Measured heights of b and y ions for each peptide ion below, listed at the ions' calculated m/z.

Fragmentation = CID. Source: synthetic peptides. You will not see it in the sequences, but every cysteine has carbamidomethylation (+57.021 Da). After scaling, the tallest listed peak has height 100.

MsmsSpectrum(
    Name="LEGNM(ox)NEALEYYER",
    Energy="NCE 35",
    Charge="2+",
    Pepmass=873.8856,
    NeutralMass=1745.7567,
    mz=[300.155, 304.162, 414.198, 467.225, 472.230, 536.751, 561.234, 630.288, 667.290, 675.277, 724.312, 752.822, 759.331, 804.319, 817.344, 943.452, 988.440, 1072.495, 1117.483, 1186.537, 1280.546, 1333.573, 1443.610, 1447.616, 1504.637, 1572.652, 1633.680],
    height=[1, 11, 2, 46, 1, 1, 5, 100, 5, 3, 5, 33, 77, 7, 8, 62, 11, 17, 18, 26, 12, 9, 6, 1, 7, 3, 1],
    label=["b_3", "y_2", "b_4", "y_3", "y_7++", "y_8++", "b_5", "y_4", "y_10++", "b_6", "y_11++", "y_12++", "y_5", "b_7", "y_13++", "y_7", "b_9", "y_8", "b_10", "y_9", "b_11", "y_10", "b_12", "y_11", "y_12", "b_13", "y_13"]
)

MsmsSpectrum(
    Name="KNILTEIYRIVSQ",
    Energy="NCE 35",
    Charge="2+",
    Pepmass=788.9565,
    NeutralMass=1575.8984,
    mz=[234.108, 243.145, 333.177, 350.205, 356.229, 446.261, 469.313, 488.279, 504.280, 566.330, 570.361, 602.362, 611.346, 622.872, 672.406, 699.404, 715.922, 724.909, 765.425, 812.488, 878.509, 975.551, 1007.552, 1108.600, 1131.652, 1221.684, 1244.736, 1334.768, 1343.805, 1430.837, 1448.811],
    height=[5, 2, 2, 1, 7, 2, 12, 1, 1, 14, 6, 25, 1, 23, 100, 11, 47, 5, 46, 12, 31, 11, 35, 66, 13, 34, 11, 18, 26, 7, 23],
    label=["y_2", "b_2", "y_3", "b_6++", "b_3", "y_4", "b_4", "b_8++", "y_8++", "b_9++", "b_5", "y_5", "y_10++", "b_10++", "b_11++", "b_6", "b_12++", "y_12++", "y_6", "b_7", "y_7", "b_8", "y_8", "y_9", "b_9", "y_10", "b_10", "y_11", "b_11", "b_12", "y_12"]
)

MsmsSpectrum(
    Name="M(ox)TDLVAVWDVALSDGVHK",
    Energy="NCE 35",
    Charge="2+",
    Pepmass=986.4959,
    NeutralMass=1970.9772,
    mz=[284.172, 364.117, 383.240, 440.262, 463.259, 477.201, 555.289, 576.270, 613.812, 642.321, 647.307, 663.346, 698.865, 746.375, 748.399, 755.405, 804.941, 826.442, 862.454, 912.978, 913.443, 925.510, 932.455, 1040.537, 1047.482, 1146.550, 1217.587, 1226.616, 1325.685, 1330.671, 1396.722, 1417.703, 1495.790, 1532.730, 1589.752, 1608.874, 1688.820, 1723.901, 1824.949, 1825.879],
    height=[1, 5, 2, 11, 1, 9, 7, 10, 2, 24, 16, 1, 2, 21, 2, 22, 8, 29, 5, 1, 6, 20, 15, 32, 8, 9, 10, 100, 36, 9, 66, 3, 13, 5, 1, 2, 2, 1, 1, 2],
    label=["y_2", "b_3", "y_3", "y_4", "y_9++", "b_4", "y_5", "b_5", "y_11++", "y_6", "b_6", "y_12++", "y_13++", "b_7", "y_14++", "y_7", "y_15++", "y_8", "y_16++", "y_17++", "b_17++", "y_9", "b_8", "y_10", "b_9", "b_10", "b_11", "y_11", "y_12", "b_12", "y_13", "b_13", "y_14", "b_14", "b_15", "y_15", "b_16", "y_16", "y_17", "b_17"]
)

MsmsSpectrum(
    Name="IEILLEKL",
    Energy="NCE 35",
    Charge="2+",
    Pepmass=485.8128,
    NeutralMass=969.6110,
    mz=[243.134, 260.197, 308.207, 356.218, 364.749, 389.239, 420.265, 429.271, 469.302, 502.324, 582.386, 615.408, 711.429, 728.492, 839.524, 857.534],
    height=[61, 8, 1, 24, 3, 13, 13, 1, 17, 29, 11, 37, 24, 100, 18, 9],
    label=["b_2", "y_2", "y_5++", "b_3", "y_6++", "y_3", "b_7++", "y_7++", "b_4", "y_4", "b_5", "y_5", "b_6", "y_6", "b_7", "y_7"]
)

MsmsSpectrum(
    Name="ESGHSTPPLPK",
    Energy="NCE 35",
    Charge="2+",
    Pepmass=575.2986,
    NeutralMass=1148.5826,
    mz=[217.082, 244.166, 274.103, 276.181, 300.125, 348.651, 357.250, 370.221, 397.177, 411.162, 438.751, 454.302, 467.261, 498.194, 502.246, 510.777, 551.355, 599.242, 652.403, 696.295, 739.435, 793.348, 876.494, 906.432, 933.515, 1003.484, 1020.547],
    height=[1, 37, 2, 1, 2, 1, 2, 1, 2, 16, 16, 6, 20, 16, 12, 25, 100, 27, 31, 2, 45, 1, 2, 38, 1, 4, 1],
    label=["b_2", "y_2", "b_3", "y_5++", "b_6++", "b_7++", "y_3", "y_7++", "b_8++", "b_4", "y_8++", "y_4", "y_9++", "b_5", "b_10++", "y_10++", "y_5", "b_6", "y_6", "b_7", "y_7", "b_8", "y_8", "b_9", "y_9", "b_10", "y_10"]
)

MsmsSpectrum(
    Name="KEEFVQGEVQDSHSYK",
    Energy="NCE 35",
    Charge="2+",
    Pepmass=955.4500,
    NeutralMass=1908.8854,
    mz=[310.176, 387.187, 397.208, 474.227, 482.230, 523.761, 534.256, 534.267, 575.262, 587.791, 621.299, 633.324, 639.291, 645.304, 688.820, 688.826, 736.326, 761.383, 762.360, 800.866, 818.404, 826.881, 864.385, 882.397, 891.402, 947.447, 963.453, 1046.515, 1092.496, 1149.517, 1174.574, 1277.576, 1289.601, 1376.633, 1376.644, 1513.692, 1523.713, 1600.724, 1652.755, 1763.787, 1781.798],
    height=[2, 4, 9, 1, 1, 1, 8, 8, 1, 1, 38, 13, 3, 3, 3, 3, 14, 15, 8, 11, 6, 8, 20, 26, 100, 14, 12, 17, 8, 56, 11, 28, 48, 18, 18, 12, 13, 4, 4, 1, 2],
    label=["y_2", "b_3", "y_3", "b_8++", "y_8++", "b_9++", "b_4", "y_4", "y_10++", "b_10++", "y_5", "b_5", "y_11++", "b_11++", "b_12++", "y_12++", "y_6", "b_6", "y_13++", "b_14++", "b_7", "y_14++", "y_7", "b_15++", "y_15++", "b_8", "y_8", "b_9", "y_9", "y_10", "b_10", "y_11", "b_11", "b_12", "y_12", "b_13", "y_13", "b_14", "y_14", "b_15", "y_15"]
)

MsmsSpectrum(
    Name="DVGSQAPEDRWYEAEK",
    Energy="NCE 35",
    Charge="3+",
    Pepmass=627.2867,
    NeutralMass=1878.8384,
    mz=[215.103, 238.621, 272.124, 276.155, 320.153, 347.193, 359.156, 413.193, 476.235, 487.215, 491.243, 528.241, 548.757, 558.252, 613.278, 621.281, 639.298, 655.305, 661.804, 697.323, 702.813, 761.352, 767.334, 784.347, 802.852, 804.868, 825.378, 833.379, 867.374, 882.913, 899.374, 981.479, 1055.475, 1096.506, 1322.601],
    height=[5, 1, 1, 1, 1, 1, 1, 1, 1, 1, 1, 1, 1, 2, 1, 1, 1, 1, 10, 9, 1, 8, 1, 1, 1, 5, 3, 100, 1, 1, 1, 1, 1, 1, 1],
    label=["b_2", "y_4++", "b_3", "y_2", "y_5++", "y_3", "b_4", "y_6++", "y_4", "b_5", "y_7++", "b_10++", "y_8++", "b_6", "y_9++", "b_11++", "y_5", "b_7", "y_10++", "y_11++", "b_12++", "y_12++", "b_13++", "b_8", "b_14++", "y_13++", "y_6", "y_14++", "b_15++", "y_15++", "b_9", "y_7", "b_10", "y_8", "y_10"]
)

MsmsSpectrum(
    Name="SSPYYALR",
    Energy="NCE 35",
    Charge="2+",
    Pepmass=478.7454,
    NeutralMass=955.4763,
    mz=[175.071, 175.119, 272.124, 288.203, 343.187, 359.240, 391.713, 435.187, 435.229, 522.303, 598.251, 669.288, 685.367, 782.372, 782.420, 869.452],
    height=[4, 4, 1, 1, 1, 2, 100, 2, 2, 3, 1, 1, 2, 15, 15, 1],
    label=["b_2", "y_1", "b_3", "y_2", "y_5++", "y_3", "y_6++", "b_4", "y_7++", "y_4", "b_5", "b_6", "y_5", "b_7", "y_6", "y_7"]
)

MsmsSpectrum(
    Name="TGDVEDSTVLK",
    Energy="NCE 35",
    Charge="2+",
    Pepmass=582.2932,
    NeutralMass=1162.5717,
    mz=[260.197, 274.103, 274.176, 359.265, 373.172, 396.211, 445.745, 460.313, 502.214, 503.259, 531.769, 547.345, 617.241, 662.372, 704.273, 791.415, 805.321, 890.483, 904.389, 1005.510, 1017.474, 1062.531],
    height=[7, 42, 42, 3, 18, 1, 2, 5, 14, 10, 2, 13, 6, 40, 2, 100, 1, 33, 4, 22, 7, 4],
    label=["y_2", "b_3", "y_5++", "y_3", "b_4", "y_7++", "y_8++", "y_4", "b_5", "y_9++", "y_10++", "y_5", "b_6", "y_6", "b_7", "y_7", "b_8", "y_8", "b_9", "y_9", "b_10", "y_10"]
)

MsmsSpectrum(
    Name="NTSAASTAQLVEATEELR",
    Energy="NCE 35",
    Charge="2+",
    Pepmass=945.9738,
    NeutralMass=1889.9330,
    mz=[288.203, 303.130, 374.167, 417.246, 445.204, 530.288, 532.236, 546.288, 594.317, 629.836, 633.284, 647.336, 680.359, 704.321, 718.373, 723.875, 759.394, 794.912, 832.380, 838.429, 847.416, 888.952, 1044.532, 1059.568, 1173.575, 1187.627, 1244.612, 1258.664, 1345.659, 1359.711, 1446.743, 1474.702, 1517.781, 1588.818, 1603.745, 1675.850, 1776.897],
    height=[5, 1, 1, 8, 6, 1, 3, 21, 1, 2, 7, 38, 2, 6, 50, 3, 10, 2, 13, 10, 100, 13, 34, 36, 23, 58, 15, 36, 19, 27, 39, 6, 17, 6, 8, 3, 1],
    label=["y_2", "b_3", "b_4", "y_3", "b_5", "y_9++", "b_6", "y_4", "y_10++", "y_11++", "b_7", "y_5", "y_12++", "b_8", "y_6", "y_13++", "y_14++", "y_15++", "b_9", "y_16++", "y_7", "y_17++", "b_11", "y_9", "b_12", "y_10", "b_13", "y_11", "b_14", "y_12", "y_13", "b_15", "y_14", "y_15", "b_16", "y_16", "y_17"]
)